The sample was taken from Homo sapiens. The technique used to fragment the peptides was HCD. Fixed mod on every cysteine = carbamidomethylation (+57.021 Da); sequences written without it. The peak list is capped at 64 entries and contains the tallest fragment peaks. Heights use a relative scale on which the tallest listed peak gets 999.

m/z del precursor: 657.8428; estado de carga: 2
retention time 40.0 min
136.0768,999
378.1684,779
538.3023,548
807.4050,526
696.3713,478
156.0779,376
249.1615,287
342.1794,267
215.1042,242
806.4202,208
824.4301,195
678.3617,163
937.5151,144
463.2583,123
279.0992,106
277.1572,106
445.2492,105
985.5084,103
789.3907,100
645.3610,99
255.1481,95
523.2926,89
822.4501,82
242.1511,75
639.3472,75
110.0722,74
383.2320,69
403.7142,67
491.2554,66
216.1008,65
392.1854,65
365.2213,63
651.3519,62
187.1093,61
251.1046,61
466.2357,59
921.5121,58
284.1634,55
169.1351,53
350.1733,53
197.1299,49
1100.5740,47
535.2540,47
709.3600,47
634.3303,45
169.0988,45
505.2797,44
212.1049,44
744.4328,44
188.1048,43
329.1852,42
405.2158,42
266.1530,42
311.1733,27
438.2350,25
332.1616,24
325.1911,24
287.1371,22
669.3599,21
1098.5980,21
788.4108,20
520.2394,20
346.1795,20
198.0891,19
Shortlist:
1) VDYIQGTPVSVH: 0.99
Chemical formula: C59H91N15O19 | Theoretical neutral mass: 1313.6616 Da | Precursor error: +7.2 ppm | Intensity explained: 82% | Cleavages seen: 9 of 11 | Protein's organism: Homo sapiens | Order not fixed by the main ion series: V1-D2, P8-V9
Fragment annotation:
| m/z | ion |
|---|---|
| 110.0722 | immonium H |
| 136.0768 | immonium Y |
| 156.0779 | y1 |
| 169.1351 | int PV-CO |
| 187.1093 | a2 |
| 197.1299 | int PV |
| 215.1042 | b2 |
| 242.1511 | int IQ |
| 249.1615 | int YI-CO |
| 251.1046 | int DY-CO |
| 255.1481 | y2 |
| 266.1530 | int PVS-H2O |
| 277.1572 | int YI |
| 279.0992 | int DY |
| 284.1634 | int PVS |
| 287.1371 | int QGT |
| 311.1733 | y6-H2O++ |
| 342.1794 | y3 |
| 350.1733 | a3 |
| 378.1684 | b3 |
| 383.2320 | int PVSV |
| 392.1854 | int DYI |
| 403.7142 | y8-H2O++ |
| 405.2158 | int YIQ |
| 463.2583 | a4 |
| 491.2554 | b4 |
| 520.2394 | int DYIQ |
| 538.3023 | y5 |
| 639.3472 | y6 |
| 678.3617 | y7-H2O |
| 696.3713 | y7 |
| 806.4202 | y8-H2O |
| 807.4050 | y8-NH3 |
| 824.4301 | y8 |
| 937.5151 | y9 |
| 1100.5740 | y10 |